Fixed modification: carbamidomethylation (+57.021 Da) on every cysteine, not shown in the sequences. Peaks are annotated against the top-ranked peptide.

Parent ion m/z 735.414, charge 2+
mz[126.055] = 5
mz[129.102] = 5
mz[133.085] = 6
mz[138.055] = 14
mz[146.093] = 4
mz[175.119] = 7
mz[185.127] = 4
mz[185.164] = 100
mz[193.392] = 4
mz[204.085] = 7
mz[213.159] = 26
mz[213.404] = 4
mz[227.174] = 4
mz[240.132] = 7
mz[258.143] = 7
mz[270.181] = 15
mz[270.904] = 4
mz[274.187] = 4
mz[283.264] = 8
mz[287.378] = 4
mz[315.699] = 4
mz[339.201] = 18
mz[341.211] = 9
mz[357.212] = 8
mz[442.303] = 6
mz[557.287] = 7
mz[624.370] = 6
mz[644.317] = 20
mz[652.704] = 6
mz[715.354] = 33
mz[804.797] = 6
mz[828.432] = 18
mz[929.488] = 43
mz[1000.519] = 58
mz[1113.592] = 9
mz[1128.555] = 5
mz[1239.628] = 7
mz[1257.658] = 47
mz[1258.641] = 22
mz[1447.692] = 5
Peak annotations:
341.21: y3 +STK[Label:13C(6)]
557.29: y5 +SE
644.32: y6 +S
715.35: y7 +A
828.43: y8 +I
929.49: y9 +T
1000.52: y10 +A
1113.59: y11 +I
1257.66: y13 +GS
213.16: b2 +VI
270.18: b3 +G
357.21: b4 +S
339.20: b4-H2O
624.37: b7-H2O
185.16: a2
185.13: internal IA
240.13: internal IGS-H2O
258.14: internal IGS
Sequence: VIGSIATIASSESTK[Label:13C(6)]
Est. probability: 99%
Calculated monoisotopic mass: 1468.8080 Da
Explained intensity: 76%
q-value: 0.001
Source protein: VPS10 domain-containing receptor SorCS3 (Sorcs3, Q8VI51)
Taxon: Mus musculus
Neutral mass: 1468.813 Da

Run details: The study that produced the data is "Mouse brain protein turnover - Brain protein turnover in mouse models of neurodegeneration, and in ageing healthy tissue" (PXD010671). Biological source: Mus musculus. Experimental condition: medium: heavy lysine (13C6-lysine) diet. Proteolysis: trypsin. The instrument in this experiment was Q Exactive; ions were fragmented by HCD.